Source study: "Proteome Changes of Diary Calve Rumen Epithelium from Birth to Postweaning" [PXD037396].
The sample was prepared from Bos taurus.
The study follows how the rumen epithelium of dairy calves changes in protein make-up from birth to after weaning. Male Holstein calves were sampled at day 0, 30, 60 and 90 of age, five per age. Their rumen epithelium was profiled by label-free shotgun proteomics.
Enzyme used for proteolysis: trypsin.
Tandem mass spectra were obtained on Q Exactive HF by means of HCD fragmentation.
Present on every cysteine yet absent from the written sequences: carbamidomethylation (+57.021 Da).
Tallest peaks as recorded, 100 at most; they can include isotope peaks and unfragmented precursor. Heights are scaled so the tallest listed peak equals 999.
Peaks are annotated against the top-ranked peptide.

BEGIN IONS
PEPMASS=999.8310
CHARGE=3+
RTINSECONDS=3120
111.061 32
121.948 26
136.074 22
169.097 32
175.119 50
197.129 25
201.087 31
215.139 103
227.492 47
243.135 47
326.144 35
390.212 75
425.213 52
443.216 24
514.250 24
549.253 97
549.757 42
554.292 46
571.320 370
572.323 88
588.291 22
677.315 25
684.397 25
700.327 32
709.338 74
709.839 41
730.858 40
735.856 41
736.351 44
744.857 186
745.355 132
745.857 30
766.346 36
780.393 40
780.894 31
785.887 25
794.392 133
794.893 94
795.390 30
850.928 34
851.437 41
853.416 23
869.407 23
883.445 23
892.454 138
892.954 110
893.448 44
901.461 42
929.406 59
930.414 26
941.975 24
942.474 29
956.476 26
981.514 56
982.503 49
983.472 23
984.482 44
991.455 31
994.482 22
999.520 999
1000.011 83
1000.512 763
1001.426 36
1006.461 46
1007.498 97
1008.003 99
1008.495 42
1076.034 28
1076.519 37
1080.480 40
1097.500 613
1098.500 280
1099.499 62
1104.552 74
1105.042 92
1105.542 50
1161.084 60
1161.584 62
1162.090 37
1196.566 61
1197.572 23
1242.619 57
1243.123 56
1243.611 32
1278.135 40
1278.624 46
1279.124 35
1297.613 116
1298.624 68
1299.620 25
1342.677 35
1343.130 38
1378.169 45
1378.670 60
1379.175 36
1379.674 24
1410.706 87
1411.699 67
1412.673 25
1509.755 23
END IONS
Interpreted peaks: nothing assigned
Likeliest peptide: unidentified
Measured neutral mass: 2996.471 Da